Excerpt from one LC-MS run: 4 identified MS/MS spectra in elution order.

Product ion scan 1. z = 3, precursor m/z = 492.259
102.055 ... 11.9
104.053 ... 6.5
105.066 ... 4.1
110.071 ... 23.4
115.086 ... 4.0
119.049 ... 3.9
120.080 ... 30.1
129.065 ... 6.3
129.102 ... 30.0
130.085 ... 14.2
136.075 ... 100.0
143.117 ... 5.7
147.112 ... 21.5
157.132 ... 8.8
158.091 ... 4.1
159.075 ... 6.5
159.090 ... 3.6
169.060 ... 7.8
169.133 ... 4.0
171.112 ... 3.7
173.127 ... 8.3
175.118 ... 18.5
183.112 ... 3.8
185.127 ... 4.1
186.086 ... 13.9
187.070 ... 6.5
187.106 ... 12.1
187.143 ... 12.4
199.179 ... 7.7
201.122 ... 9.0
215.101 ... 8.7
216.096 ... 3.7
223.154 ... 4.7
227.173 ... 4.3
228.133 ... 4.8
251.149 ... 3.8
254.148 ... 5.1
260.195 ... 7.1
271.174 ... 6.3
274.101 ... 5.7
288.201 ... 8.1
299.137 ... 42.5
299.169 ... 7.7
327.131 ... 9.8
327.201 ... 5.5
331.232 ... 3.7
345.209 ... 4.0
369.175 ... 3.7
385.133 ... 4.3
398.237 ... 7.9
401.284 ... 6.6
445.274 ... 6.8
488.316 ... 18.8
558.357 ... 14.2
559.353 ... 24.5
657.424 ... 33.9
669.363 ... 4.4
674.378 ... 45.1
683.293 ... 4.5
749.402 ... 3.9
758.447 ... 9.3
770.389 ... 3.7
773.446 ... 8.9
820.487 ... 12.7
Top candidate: GQESEGLVDASIIR with an M+1 precursor, confident, 99%
PTMs: none | Formula: C61H104N18O24 | Bond coverage: 8 of 13 | Observed mass: 1473.755 Da (M+1 peak) | Order not shown by the fragments: G1-Q2, E3-L7
Marked peaks:
102.055 ... 11.9 "imm(E)"
104.053 ... 6.5 "?"
105.066 ... 4.1 "?"
110.071 ... 23.4 "?"
115.086 ... 4.0 "?"
119.049 ... 3.9 "?"
120.080 ... 30.1 "?"
129.065 ... 6.3 "?"
129.102 ... 30.0 "?"
130.085 ... 14.2 "?"
136.075 ... 100.0 "?"
143.117 ... 5.7 "?"
147.112 ... 21.5 "?"
157.132 ... 8.8 "?"
158.091 ... 4.1 "a2"
159.075 ... 6.5 "?"
159.090 ... 3.6 "?"
169.060 ... 7.8 "b2-17"
169.133 ... 4.0 "?"
171.112 ... 3.7 "?"
173.127 ... 8.3 "?"
175.118 ... 18.5 "y1"
183.112 ... 3.8 "?"
185.127 ... 4.1 "?"
186.086 ... 13.9 "b2"
187.070 ... 6.5 "?"
187.106 ... 12.1 "?"
187.143 ... 12.4 "?"
199.179 ... 7.7 "?"
201.122 ... 9.0 "?"
215.101 ... 8.7 "?"
216.096 ... 3.7 "?"
223.154 ... 4.7 "?"
227.173 ... 4.3 "?"
228.133 ... 4.8 "?"
251.149 ... 3.8 "?"
254.148 ... 5.1 "?"
260.195 ... 7.1 "?"
271.174 ... 6.3 "y2-17"
274.101 ... 5.7 "internal SEG"
288.201 ... 8.1 "y2"
299.137 ... 42.5 "?"
299.169 ... 7.7 "?"
327.131 ... 9.8 "?"
327.201 ... 5.5 "?"
331.232 ... 3.7 "?"
345.209 ... 4.0 "?"
369.175 ... 3.7 "?"
385.133 ... 4.3 "b4-17"
398.237 ... 7.9 "?"
401.284 ... 6.6 "y3"
445.274 ... 6.8 "?"
488.316 ... 18.8 "y4"
558.357 ... 14.2 "?"
559.353 ... 24.5 "y5"
657.424 ... 33.9 "?"
669.363 ... 4.4 "?"
674.378 ... 45.1 "y6"
683.293 ... 4.5 "b7-18"
749.402 ... 3.9 "?"
758.447 ... 9.3 "?"
770.389 ... 3.7 "?"
773.446 ... 8.9 "y7"
820.487 ... 12.7 "?"

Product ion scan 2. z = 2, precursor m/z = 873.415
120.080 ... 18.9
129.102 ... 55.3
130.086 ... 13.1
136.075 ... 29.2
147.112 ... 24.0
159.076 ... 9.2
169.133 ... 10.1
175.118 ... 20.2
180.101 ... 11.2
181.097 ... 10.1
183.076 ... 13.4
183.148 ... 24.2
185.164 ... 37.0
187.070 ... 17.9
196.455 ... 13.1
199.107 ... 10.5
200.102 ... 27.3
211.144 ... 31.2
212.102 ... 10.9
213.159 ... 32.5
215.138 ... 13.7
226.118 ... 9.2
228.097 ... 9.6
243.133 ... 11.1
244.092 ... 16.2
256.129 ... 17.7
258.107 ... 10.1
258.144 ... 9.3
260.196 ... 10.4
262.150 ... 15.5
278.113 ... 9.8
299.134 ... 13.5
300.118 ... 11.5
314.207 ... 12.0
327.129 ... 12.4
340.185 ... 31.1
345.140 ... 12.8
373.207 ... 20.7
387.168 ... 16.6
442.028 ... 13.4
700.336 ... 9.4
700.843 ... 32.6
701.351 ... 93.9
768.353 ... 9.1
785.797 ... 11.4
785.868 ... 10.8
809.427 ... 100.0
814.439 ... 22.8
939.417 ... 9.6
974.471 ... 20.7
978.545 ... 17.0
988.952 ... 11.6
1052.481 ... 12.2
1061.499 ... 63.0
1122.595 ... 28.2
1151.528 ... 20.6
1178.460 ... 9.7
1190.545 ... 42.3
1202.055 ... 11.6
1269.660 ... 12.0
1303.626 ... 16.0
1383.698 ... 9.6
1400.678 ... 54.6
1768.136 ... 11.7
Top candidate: ADGTPLESC(cam)LPNVESR with an M+1 precursor, confident, 99%
PTMs: carbamidomethylation on C9 | Formula: C71H117N21O28S | Bond coverage: 11 of 15 | Observed mass: 1744.815 Da (M+1 peak) | Order not shown by the fragments: A1-D2, P11-E14
Marked peaks:
120.080 ... 18.9 "?"
129.102 ... 55.3 "?"
130.086 ... 13.1 "?"
136.075 ... 29.2 "?"
147.112 ... 24.0 "?"
159.076 ... 9.2 "a2"
169.133 ... 10.1 "?"
175.118 ... 20.2 "y1"
180.101 ... 11.2 "?"
181.097 ... 10.1 "?"
183.076 ... 13.4 "?"
183.148 ... 24.2 "?"
185.164 ... 37.0 "?"
187.070 ... 17.9 "b2"
196.455 ... 13.1 "?"
199.107 ... 10.5 "?"
200.102 ... 27.3 "?"
211.144 ... 31.2 "?"
212.102 ... 10.9 "?"
213.159 ... 32.5 "?"
215.138 ... 13.7 "?"
226.118 ... 9.2 "?"
228.097 ... 9.6 "?"
243.133 ... 11.1 "?"
244.092 ... 16.2 "b3"
256.129 ... 17.7 "internal GTP"
258.107 ... 10.1 "?"
258.144 ... 9.3 "?"
260.196 ... 10.4 "?"
262.150 ... 15.5 "y2"
278.113 ... 9.8 "?"
299.134 ... 13.5 "?"
300.118 ... 11.5 "?"
314.207 ... 12.0 "?"
327.129 ... 12.4 "b4-18"
340.185 ... 31.1 "internal PLE"
345.140 ... 12.8 "b4"
373.207 ... 20.7 "?"
387.168 ... 16.6 "?"
442.028 ... 13.4 "?"
700.336 ... 9.4 "?"
700.843 ... 32.6 "y12^2"
701.351 ... 93.9 "y6"
768.353 ... 9.1 "?"
785.797 ... 11.4 "?"
785.868 ... 10.8 "?"
809.427 ... 100.0 "?"
814.439 ... 22.8 "y7"
939.417 ... 9.6 "?"
974.471 ... 20.7 "y8"
978.545 ... 17.0 "?"
988.952 ... 11.6 "?"
1052.481 ... 12.2 "?"
1061.499 ... 63.0 "y9"
1122.595 ... 28.2 "?"
1151.528 ... 20.6 "?"
1178.460 ... 9.7 "?"
1190.545 ... 42.3 "y10"
1202.055 ... 11.6 "?"
1269.660 ... 12.0 "?"
1303.626 ... 16.0 "y11"
1383.698 ... 9.6 "?"
1400.678 ... 54.6 "y12"
1768.136 ... 11.7 "?"

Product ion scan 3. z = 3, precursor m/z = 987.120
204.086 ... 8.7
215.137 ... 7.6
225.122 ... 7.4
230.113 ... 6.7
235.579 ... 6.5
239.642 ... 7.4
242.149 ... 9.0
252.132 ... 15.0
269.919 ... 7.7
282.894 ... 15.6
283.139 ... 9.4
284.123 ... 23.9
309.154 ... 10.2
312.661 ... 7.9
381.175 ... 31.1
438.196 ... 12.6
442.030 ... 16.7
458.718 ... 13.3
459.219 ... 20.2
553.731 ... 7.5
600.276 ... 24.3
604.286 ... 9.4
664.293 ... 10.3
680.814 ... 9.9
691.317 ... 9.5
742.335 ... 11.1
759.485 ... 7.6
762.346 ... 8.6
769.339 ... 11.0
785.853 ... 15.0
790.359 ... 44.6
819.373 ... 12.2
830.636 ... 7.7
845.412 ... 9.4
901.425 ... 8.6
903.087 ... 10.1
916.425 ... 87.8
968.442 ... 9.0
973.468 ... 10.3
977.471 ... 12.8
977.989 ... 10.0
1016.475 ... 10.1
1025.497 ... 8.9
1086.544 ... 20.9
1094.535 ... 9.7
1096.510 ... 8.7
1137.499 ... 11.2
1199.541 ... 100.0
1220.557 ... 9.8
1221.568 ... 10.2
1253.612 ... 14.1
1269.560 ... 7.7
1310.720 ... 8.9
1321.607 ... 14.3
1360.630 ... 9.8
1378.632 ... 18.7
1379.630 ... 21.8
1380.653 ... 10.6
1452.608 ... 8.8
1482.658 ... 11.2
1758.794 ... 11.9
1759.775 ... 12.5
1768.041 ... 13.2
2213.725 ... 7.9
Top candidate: GPPGPPGSSGPQGFTGPPGEPGEPGASGPMGSR with an M+2 precursor, probable, 90%
PTMs: none | Formula: C126H189N37O44S | Bond coverage: 13 of 32 | Observed mass: 2958.338 Da (M+2 peak) | Order not shown by the fragments: G1-P3, P5-Q12, G13-F14, P18-E20, P21-E23, G28-R33
Marked peaks:
204.086 ... 8.7 "?"
215.137 ... 7.6 "?"
225.122 ... 7.4 "?"
230.113 ... 6.7 "?"
235.579 ... 6.5 "?"
239.642 ... 7.4 "?"
242.149 ... 9.0 "?"
252.132 ... 15.0 "b3"
269.919 ... 7.7 "?"
282.894 ... 15.6 "?"
283.139 ... 9.4 "internal GPQ"
284.123 ... 23.9 "internal PGE"
309.154 ... 10.2 "b4"
312.661 ... 7.9 "?"
381.175 ... 31.1 "internal PPGE"
438.196 ... 12.6 "internal PGEPG"
442.030 ... 16.7 "?"
458.718 ... 13.3 "y10^2"
459.219 ... 20.2 "y10^2 M+1"
553.731 ... 7.5 "?"
600.276 ... 24.3 "y13^2"
604.286 ... 9.4 "y6"
664.293 ... 10.3 "?"
680.814 ... 9.9 "?"
691.317 ... 9.5 "y7"
742.335 ... 11.1 "?"
759.485 ... 7.6 "?"
762.346 ... 8.6 "y8"
769.339 ... 11.0 "?"
785.853 ... 15.0 "?"
790.359 ... 44.6 "y17^2"
819.373 ... 12.2 "y9"
830.636 ... 7.7 "?"
845.412 ... 9.4 "?"
901.425 ... 8.6 "?"
903.087 ... 10.1 "?"
916.425 ... 87.8 "y10"
968.442 ... 9.0 "?"
973.468 ... 10.3 "?"
977.471 ... 12.8 "?"
977.989 ... 10.0 "?"
1016.475 ... 10.1 "b12"
1025.497 ... 8.9 "?"
1086.544 ... 20.9 "?"
1094.535 ... 9.7 "?"
1096.510 ... 8.7 "?"
1137.499 ... 11.2 "?"
1199.541 ... 100.0 "y13"
1220.557 ... 9.8 "b14"
1221.568 ... 10.2 "b14 M+1"
1253.612 ... 14.1 "?"
1269.560 ... 7.7 "?"
1310.720 ... 8.9 "?"
1321.607 ... 14.3 "b15"
1360.630 ... 9.8 "b16-18"
1378.632 ... 18.7 "b16"
1379.630 ... 21.8 "b16 M+1"
1380.653 ... 10.6 "?"
1452.608 ... 8.8 "?"
1482.658 ... 11.2 "y16"
1758.794 ... 11.9 "b20"
1759.775 ... 12.5 "?"
1768.041 ... 13.2 "?"
2213.725 ... 7.9 "?"

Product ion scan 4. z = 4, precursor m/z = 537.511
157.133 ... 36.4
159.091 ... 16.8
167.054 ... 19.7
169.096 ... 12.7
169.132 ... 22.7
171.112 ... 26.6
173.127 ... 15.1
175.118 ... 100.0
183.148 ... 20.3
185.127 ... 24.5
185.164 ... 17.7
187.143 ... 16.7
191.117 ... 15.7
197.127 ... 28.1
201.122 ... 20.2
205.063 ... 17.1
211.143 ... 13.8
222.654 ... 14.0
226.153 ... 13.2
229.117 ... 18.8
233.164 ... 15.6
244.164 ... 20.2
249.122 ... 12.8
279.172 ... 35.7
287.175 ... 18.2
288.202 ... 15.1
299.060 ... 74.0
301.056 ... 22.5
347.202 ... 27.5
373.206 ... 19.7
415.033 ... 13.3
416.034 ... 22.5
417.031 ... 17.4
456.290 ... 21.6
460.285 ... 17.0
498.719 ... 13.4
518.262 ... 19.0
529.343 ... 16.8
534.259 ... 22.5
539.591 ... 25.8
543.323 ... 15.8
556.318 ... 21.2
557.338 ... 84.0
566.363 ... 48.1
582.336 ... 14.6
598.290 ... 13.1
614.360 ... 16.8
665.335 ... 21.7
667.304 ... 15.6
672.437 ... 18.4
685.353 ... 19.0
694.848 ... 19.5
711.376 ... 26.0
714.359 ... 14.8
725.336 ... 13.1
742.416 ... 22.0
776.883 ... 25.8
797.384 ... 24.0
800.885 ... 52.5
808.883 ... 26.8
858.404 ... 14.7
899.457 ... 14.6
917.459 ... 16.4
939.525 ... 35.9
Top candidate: LGM(ox)LDPDERDKDGMPLTAR with an M+1 precursor, probable, 95%
PTMs: oxidation on M3 | Formula: C88H148N26O32S2 | Bond coverage: 9 of 18 | Observed mass: 2146.015 Da (M+1 peak) | Order not shown by the fragments: L1-G2, M3-L4, P6-D7, E8-D12, G13-M14, T17-A18
Marked peaks:
157.133 ... 36.4 "?"
159.091 ... 16.8 "?"
167.054 ... 19.7 "?"
169.096 ... 12.7 "?"
169.132 ... 22.7 "?"
171.112 ... 26.6 "b2"
173.127 ... 15.1 "?"
175.118 ... 100.0 "y1"
183.148 ... 20.3 "?"
185.127 ... 24.5 "?"
185.164 ... 17.7 "?"
187.143 ... 16.7 "?"
191.117 ... 15.7 "?"
197.127 ... 28.1 "?"
201.122 ... 20.2 "?"
205.063 ... 17.1 "?"
211.143 ... 13.8 "?"
222.654 ... 14.0 "?"
226.153 ... 13.2 "?"
229.117 ... 18.8 "?"
233.164 ... 15.6 "?"
244.164 ... 20.2 "?"
249.122 ... 12.8 "?"
279.172 ... 35.7 "y5^2"
287.175 ... 18.2 "?"
288.202 ... 15.1 "?"
299.060 ... 74.0 "?"
301.056 ... 22.5 "?"
347.202 ... 27.5 "y3"
373.206 ... 19.7 "y7^2"
415.033 ... 13.3 "?"
416.034 ... 22.5 "?"
417.031 ... 17.4 "?"
456.290 ... 21.6 "?"
460.285 ... 17.0 "y4"
498.719 ... 13.4 "?"
518.262 ... 19.0 "?"
529.343 ... 16.8 "?"
534.259 ... 22.5 "y14^3"
539.591 ... 25.8 "?"
543.323 ... 15.8 "?"
556.318 ... 21.2 "?"
557.338 ... 84.0 "y5"
566.363 ... 48.1 "?"
582.336 ... 14.6 "?"
598.290 ... 13.1 "?"
614.360 ... 16.8 "?"
665.335 ... 21.7 "?"
667.304 ... 15.6 "?"
672.437 ... 18.4 "?"
685.353 ... 19.0 "?"
694.848 ... 19.5 "y12^2"
711.376 ... 26.0 "?"
714.359 ... 14.8 "?"
725.336 ... 13.1 "?"
742.416 ... 22.0 "?"
776.883 ... 25.8 "?"
797.384 ... 24.0 "?"
800.885 ... 52.5 "y14^2"
808.883 ... 26.8 "?"
858.404 ... 14.7 "y15^2"
899.457 ... 14.6 "?"
917.459 ... 16.4 "?"
939.525 ... 35.9 "?"

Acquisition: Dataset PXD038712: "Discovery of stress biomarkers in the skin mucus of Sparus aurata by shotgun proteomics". The analysed material came from Sparus aurata. Sample details: material: skin mucus; treatment: hypoxia. The sample was digested using trypsin. Data were collected on Q Exactive.